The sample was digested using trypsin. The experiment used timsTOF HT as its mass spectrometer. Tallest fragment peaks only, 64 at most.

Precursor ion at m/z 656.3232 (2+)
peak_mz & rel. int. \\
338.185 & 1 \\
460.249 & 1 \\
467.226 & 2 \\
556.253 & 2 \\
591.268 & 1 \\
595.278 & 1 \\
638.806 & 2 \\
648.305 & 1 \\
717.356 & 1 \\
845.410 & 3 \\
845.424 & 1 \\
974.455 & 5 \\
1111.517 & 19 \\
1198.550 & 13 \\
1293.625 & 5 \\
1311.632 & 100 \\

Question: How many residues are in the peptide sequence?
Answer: Peptide length = 11 residues.

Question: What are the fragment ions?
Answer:
b_3 338.19
y_4 460.25
b_4 467.23
y_9²⁺ 556.25
y_10-NH3²⁺ 591.27
b_5 595.28
y_6 717.36
y_7 845.41
y_8 974.46
y_9 1111.52
y_10 1198.55
precursor 1311.63

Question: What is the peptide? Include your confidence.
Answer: ISHEQEQIGDR (prob. 99%)